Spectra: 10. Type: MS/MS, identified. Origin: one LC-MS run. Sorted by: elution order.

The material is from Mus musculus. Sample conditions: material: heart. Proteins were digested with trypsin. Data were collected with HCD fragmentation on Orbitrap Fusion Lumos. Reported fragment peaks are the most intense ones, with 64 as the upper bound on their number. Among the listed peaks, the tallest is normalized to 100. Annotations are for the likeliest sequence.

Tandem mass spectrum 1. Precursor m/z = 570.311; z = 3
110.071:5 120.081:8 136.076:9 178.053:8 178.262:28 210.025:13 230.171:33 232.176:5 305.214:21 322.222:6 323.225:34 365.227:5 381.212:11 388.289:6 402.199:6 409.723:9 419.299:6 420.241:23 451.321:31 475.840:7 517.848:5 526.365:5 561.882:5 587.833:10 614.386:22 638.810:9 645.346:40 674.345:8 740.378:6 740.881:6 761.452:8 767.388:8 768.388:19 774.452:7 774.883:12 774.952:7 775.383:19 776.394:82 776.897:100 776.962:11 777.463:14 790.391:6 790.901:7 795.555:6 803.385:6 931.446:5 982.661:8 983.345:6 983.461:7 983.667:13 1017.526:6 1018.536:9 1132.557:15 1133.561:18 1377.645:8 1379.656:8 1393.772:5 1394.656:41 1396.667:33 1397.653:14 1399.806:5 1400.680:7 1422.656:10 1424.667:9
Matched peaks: y7++ = 645.346 | y1+ = 451.321 | b1+ = 420.241 | y2+ = 614.386 | cleaved tag = 305.214 | y6++ = 587.833 | imm(Y) = 136.076 | b3-NH3+ = 674.345 | imm(F) = 120.081 | y3+ = 761.452 | b4-NH3++ = 402.199 | b4-NH3+ = 803.385 | b5-NH3+ = 931.446
Candidate: [TMTpro]-DDREQFYK[TMTpro]
Reliability: near certain
PTMs: a TMTpro tag on the N-terminus and a TMTpro tag on K8 | Matched intensity: 21% | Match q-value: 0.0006 | Measured neutral mass: 1707.911 Da

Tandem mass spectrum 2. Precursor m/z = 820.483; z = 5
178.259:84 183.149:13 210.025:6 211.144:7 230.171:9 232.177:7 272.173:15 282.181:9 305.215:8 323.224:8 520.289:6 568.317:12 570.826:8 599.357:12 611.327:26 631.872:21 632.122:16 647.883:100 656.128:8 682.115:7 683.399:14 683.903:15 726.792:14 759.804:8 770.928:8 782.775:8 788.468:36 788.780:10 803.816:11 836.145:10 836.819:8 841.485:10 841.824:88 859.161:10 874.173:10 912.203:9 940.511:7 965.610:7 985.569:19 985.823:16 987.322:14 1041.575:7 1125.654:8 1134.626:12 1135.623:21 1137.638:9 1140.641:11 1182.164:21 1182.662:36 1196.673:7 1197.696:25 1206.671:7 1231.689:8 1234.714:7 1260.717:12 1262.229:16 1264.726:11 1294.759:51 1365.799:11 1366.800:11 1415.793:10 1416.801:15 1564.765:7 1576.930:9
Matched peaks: y9++ = 647.883 | b16+++ = 841.824 | y9+ = 1294.759 | y12++ = 788.468 | y5+ = 611.327 | y8+ = 1197.696 | b16++ = 1262.229 | y10++ iso1 = 683.903 | y2+ = 272.173 | y10++ = 683.399 | y8++ = 599.357 | precursor+++ = 1366.800 | y10+ = 1365.799 | b17+++ = 874.173 | internal-PIA = 282.181 | cleaved tag = 305.215 | b14+++ = 759.804
Candidate: [TMTpro]-GTGK[TMTpro]PSRPSK[TMTpro]PTVAMDPIAPPGK[TMTpro]PQNPR
Reliability: very likely
PTMs: a TMTpro tag on the N-terminus, a TMTpro tag on K4, a TMTpro tag on K10 and a TMTpro tag on K23 | Matched intensity: 44% | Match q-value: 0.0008 | Measured neutral mass: 4097.379 Da

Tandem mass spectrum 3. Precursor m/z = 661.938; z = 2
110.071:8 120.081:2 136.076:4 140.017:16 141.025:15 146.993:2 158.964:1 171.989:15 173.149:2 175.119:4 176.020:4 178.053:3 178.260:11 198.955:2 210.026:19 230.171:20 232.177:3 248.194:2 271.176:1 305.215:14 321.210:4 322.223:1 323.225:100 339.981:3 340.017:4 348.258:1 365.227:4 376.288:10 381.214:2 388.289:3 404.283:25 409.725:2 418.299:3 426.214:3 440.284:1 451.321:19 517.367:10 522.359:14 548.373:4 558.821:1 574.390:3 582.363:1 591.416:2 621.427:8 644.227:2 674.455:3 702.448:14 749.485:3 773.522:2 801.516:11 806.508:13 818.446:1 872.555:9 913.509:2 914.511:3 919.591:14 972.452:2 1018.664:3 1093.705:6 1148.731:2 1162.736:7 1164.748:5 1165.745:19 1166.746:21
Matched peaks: b1+ = 404.283 | y1+ = 451.321 | y6+ = 919.591 | cleaved tag = 305.215 | b4+ = 702.448 | y2+ = 522.359 | y5+ = 806.508 | b5+ = 801.516 | a1+ = 376.288 | b2+ = 517.367 | b6+ = 872.555 | y3+ = 621.427 | b3+ = 574.390 | a4+ = 674.455 | y4+ = 749.485 | a5+ = 773.522
Candidate: [TMTpro]-VLGQVAK[TMTpro]
Reliability: near certain
PTMs: a TMTpro tag on the N-terminus and a TMTpro tag on K7 | Matched intensity: 33% | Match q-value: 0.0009 | Measured neutral mass: 1321.861 Da

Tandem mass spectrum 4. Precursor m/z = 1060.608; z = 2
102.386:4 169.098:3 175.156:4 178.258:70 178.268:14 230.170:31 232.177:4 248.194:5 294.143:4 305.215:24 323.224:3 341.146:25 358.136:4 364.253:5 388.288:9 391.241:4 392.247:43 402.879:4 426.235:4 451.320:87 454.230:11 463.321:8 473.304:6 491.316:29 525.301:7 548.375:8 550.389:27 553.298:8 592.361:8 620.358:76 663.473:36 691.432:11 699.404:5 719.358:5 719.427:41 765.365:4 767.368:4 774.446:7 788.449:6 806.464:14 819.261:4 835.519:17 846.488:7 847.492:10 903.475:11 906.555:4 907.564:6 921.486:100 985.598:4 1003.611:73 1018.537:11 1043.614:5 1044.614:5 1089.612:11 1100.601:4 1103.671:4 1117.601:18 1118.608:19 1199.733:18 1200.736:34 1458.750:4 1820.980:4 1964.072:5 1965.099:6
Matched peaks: b6+ = 921.486 | y1+ = 451.320 | b3+ = 620.358 | y7+ = 1003.611 | b1+ = 392.247 | b4+ = 719.427 | y3+ = 663.473 | b2+ = 491.316 | y2+ = 550.389 | internal-PAGD = 341.146 | cleaved tag = 305.215 | b8+ iso1 = 1118.608 | y9+ = 1199.733 | b8+ = 1117.601 | y5+ = 835.519 | b5+ = 806.464 | b6-H2O+ = 903.475 | a8+ = 1089.612 | internal-PAGDL = 454.230 | a4+ = 691.432 | b7+ = 1018.537 | a3+ = 592.361 | internal-PAGDLV = 553.298 | a2+ = 463.321 | b2-H2O+ = 473.304 | b5-H2O+ = 788.449 | a1+ = 364.253 | y6+ = 906.555 | y7-H2O+ = 985.598 | internal-PA = 169.098
Candidate: [TMTpro]-SVEVSDPVPAGDLVK[TMTpro]
Reliability: near certain
PTMs: a TMTpro tag on the N-terminus and a TMTpro tag on K15 | Matched intensity: 71% | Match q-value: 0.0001 | Measured neutral mass: 2119.201 Da

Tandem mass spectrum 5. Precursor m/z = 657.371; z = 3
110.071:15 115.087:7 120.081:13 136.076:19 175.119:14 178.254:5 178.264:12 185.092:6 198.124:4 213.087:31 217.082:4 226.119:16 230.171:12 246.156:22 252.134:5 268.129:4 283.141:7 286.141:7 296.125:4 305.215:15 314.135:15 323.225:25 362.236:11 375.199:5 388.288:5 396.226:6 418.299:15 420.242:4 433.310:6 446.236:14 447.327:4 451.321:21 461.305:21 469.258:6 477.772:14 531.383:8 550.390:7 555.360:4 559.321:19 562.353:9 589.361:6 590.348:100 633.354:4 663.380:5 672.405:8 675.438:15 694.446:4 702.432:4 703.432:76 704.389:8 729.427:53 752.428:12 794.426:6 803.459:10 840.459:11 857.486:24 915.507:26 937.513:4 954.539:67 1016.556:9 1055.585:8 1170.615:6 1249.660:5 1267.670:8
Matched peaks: b3+ = 590.348 | b4+ = 703.432 | y9+ = 954.539 | y7+ = 729.427 | internal-PD = 213.087 | b6+ = 915.507 | y8+ = 857.486 | y2+ = 246.156 | b2+ = 461.305 | y5+ = 559.321 | internal-PQ = 226.119 | cleaved tag = 305.215 | internal-PDT = 314.135 | a4+ = 675.438 | y9++ = 477.772 | y1+ = 175.119 | y4+ = 446.236 | y8-NH3+ = 840.459 | b1+ = 362.236 | b7+ = 1016.556 | a3+ = 562.353 | y6+ = 672.405 | y12+ = 1267.670 | y10+ = 1055.585 | internal-PQG = 283.141 | y9-NH3++ = 469.258 | internal-PD-CO = 185.092 | y11+ = 1170.615 | internal-PQGL = 396.226 | a2+ = 433.310 | y12-H2O+ = 1249.660 | y3+ = 375.199 | internal-PDT-H2O = 296.125 | y8-H2O++ = 420.242 | internal-PQ-CO = 198.124 | y9-NH3+ = 937.513 | internal-DT = 217.082
Candidate: [TMTpro]-GVELPDTPQGLIAEAR
Reliability: near certain
PTMs: a TMTpro tag on the N-terminus | Matched intensity: 73% | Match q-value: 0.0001 | Measured neutral mass: 1969.091 Da

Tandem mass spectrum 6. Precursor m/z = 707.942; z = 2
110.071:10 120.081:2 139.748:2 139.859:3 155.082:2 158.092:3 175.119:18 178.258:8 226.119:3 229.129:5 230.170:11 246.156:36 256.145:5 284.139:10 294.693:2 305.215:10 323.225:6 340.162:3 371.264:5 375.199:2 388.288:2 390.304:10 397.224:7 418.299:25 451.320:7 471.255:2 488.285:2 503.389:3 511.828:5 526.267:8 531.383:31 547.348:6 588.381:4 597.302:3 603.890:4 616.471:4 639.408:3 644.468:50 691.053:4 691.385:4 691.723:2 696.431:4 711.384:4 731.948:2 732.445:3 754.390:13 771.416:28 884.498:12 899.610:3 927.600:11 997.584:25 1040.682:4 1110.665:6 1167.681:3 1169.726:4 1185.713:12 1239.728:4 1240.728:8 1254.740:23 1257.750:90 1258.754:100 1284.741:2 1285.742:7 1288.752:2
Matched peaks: b3+ = 644.468 | y2+ = 246.156 | b2+ = 531.383 | y6+ = 771.416 | b1+ = 418.299 | y8+ = 997.584 | y1+ = 175.119 | y6-NH3+ = 754.390 | y7+ = 884.498 | b5+ = 927.600 | cleaved tag = 305.215 | internal-PW = 284.139 | a1+ = 390.304 | internal-PWLE = 526.267 | internal-LPW = 397.224 | internal-PW-CO = 256.145 | y2-NH3+ = 229.129 | b7+ = 1169.726 | a3+ = 616.471 | b6+ = 1040.682 | a2+ = 503.389 | y1-NH3+ = 158.092 | a5+ = 899.610 | internal-PWLEA = 597.302 | y3+ = 375.199 | y4-NH3+ = 471.255 | y4+ = 488.285
Candidate: [TMTpro]-LLLPWLEAR
Reliability: near certain
PTMs: a TMTpro tag on the N-terminus | Matched intensity: 47% | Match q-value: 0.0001 | Measured neutral mass: 1413.869 Da

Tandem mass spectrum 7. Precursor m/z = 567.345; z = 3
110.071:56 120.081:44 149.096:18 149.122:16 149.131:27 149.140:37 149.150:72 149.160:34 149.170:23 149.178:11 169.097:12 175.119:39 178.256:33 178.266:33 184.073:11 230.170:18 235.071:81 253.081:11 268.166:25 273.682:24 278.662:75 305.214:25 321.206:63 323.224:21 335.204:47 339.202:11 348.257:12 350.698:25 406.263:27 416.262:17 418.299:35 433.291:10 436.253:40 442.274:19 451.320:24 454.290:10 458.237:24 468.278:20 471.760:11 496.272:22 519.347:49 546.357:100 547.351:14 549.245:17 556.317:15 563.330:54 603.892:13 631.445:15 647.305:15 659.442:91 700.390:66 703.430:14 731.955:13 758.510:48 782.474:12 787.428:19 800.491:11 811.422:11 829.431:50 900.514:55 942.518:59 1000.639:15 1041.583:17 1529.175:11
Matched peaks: b2+ = 546.357 | b3+ = 659.442 | y5+ = 700.390 | y7+ = 942.518 | imm(H) = 110.071 | y4+ = 563.330 | y6+ = 829.431 | b4+ = 758.510 | imm(F) = 120.081 | y1+ = 175.119 | b1+ = 418.299 | cleaved tag = 305.214 | y5++ = 350.698 | y8+ = 1041.583 | y3+ = 416.262 | b6+ = 1000.639 | a3+ = 631.445 | y7++ = 471.760 | y6-H2O+ = 811.422
Candidate: [TMTpro]-LQLVLEHFLQR
Reliability: near certain
PTMs: a TMTpro tag on the N-terminus | Matched intensity: 40% | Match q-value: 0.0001 | Measured neutral mass: 1699.013 Da

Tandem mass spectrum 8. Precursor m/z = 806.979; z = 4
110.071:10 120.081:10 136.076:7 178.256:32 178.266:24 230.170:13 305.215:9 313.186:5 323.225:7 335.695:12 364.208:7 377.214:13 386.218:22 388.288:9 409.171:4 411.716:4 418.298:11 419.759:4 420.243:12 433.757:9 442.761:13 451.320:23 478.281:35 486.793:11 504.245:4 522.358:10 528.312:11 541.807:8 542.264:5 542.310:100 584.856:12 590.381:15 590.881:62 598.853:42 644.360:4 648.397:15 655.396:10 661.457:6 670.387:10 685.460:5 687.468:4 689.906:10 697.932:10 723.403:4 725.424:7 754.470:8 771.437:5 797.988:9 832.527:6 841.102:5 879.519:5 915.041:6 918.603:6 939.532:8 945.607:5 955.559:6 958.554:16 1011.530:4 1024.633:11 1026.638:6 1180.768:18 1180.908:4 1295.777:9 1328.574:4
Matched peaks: b7++ = 542.310 | y5++ = 590.881 | b8++ = 598.853 | b6++ = 478.281 | y1+ = 451.320 | b4++ = 386.218 | y5+ = 1180.768 | y12++ = 958.554 | y6++ = 648.397 | b4-H2O++ = 377.214 | b5++ = 442.761 | b3++ = 335.695 | b1+ = 420.243 | imm(H) = 110.071 | b3+ = 670.387 | b9++ = 655.396 | y2+ = 522.358 | y7++ = 697.932 | b10-H2O++ = 689.906 | cleaved tag = 305.215 | b5-H2O++ = 433.757 | y9++ = 797.988 | y6+ = 1295.777 | y8++ = 754.470 | b11-H2O++ = 725.424 | imm(Y) = 136.076 | b6+ = 955.559 | y11++ = 915.041 | internal-LAQ = 313.186 | y10++ = 879.519 | b4+ = 771.437 | internal-SAYS = 409.171
Candidate: [TMTpro]-DIHTLAQLISAYSLVDPEK[TMTpro]AK[TMTpro]
Reliability: near certain
PTMs: a TMTpro tag on the N-terminus, a TMTpro tag on K19 and a TMTpro tag on K21 | Matched intensity: 66% | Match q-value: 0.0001 | Measured neutral mass: 3223.887 Da

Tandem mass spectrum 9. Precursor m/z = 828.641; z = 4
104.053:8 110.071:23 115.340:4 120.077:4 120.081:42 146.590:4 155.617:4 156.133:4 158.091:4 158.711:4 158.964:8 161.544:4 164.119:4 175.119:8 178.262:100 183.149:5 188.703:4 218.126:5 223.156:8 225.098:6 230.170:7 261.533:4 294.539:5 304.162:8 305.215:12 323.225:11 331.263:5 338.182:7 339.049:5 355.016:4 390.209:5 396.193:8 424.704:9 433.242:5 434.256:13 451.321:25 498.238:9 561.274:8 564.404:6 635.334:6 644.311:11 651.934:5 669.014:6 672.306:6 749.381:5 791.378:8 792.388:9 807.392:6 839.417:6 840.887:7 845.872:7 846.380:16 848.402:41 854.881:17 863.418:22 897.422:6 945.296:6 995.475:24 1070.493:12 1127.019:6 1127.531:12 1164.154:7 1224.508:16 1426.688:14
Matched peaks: imm(F) = 120.081 | y8-CH4SO+ = 848.402 | y9-CH4SO+ = 995.475 | imm(H) = 110.071 | b8+ = 863.418 | b15++ = 854.881 | b11+ = 1224.508 | y14-CH4SO+ = 1426.688 | b1+ = 434.256 | cleaved tag = 305.215 | b20++ = 1070.493 | y6-CH4SO+ = 644.311 | y5+ = 561.274 | y7-CH4SO+ = 791.378 | y1+ = 175.119 | imm(M) = 104.053 | b15-H2O++ = 845.872 | internal-SHI = 338.182 | b4+ = 635.334 | b21++ = 1127.019 | y13++ = 672.306 | b6+ = 749.381 | y3+ = 390.209 | y1-NH3+ = 158.091
Candidate: [TMTpro]-EGSGGGGGMDDIFSHIFGGGLFGFM[Oxidation]GNQSR
Reliability: very likely
PTMs: a TMTpro tag on the N-terminus and oxidation on M25 | Matched intensity: 47% | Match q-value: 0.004 | Measured neutral mass: 3310.535 Da

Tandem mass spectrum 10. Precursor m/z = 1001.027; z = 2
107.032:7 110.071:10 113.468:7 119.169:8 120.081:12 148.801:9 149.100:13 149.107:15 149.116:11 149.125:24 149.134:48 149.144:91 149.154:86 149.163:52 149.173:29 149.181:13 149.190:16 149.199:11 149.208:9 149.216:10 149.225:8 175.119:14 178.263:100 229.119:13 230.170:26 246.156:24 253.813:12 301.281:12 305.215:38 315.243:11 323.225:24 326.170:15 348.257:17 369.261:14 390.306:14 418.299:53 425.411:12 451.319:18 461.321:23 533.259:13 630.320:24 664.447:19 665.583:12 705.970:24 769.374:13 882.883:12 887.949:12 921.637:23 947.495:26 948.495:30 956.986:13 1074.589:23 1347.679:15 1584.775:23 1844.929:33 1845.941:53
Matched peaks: b1+ = 418.299 | cleaved tag = 305.215 | y9+ iso1 = 948.495 | y9+ = 947.495 | y2+ = 246.156 | y6+ = 630.320 | y1+ = 175.119 | a1+ = 390.306 | imm(F) = 120.081
Candidate: [TMTpro]-LFC[Carbamidomethyl]SLEGLFPASEAR
Reliability: very likely
PTMs: a TMTpro tag on the N-terminus and carbamidomethylation on C3 | Matched intensity: 18% | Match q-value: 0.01 | Measured neutral mass: 2000.039 Da